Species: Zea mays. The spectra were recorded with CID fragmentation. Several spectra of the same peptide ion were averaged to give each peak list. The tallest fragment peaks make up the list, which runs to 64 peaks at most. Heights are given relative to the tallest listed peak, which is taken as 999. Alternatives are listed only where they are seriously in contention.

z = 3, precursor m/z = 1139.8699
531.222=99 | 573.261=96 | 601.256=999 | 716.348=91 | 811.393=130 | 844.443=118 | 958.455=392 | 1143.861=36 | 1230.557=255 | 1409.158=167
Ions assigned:
y8	716.348
y9	844.443
y22^2+	1230.557
y25^2+	1409.158
b6	601.256
b8	811.393
b9	958.455
a6	573.261
Ranking:
* APTEMAPLFPGC(+57.02)DYEHWLIVMDKPGGEGATK (confidence 60%)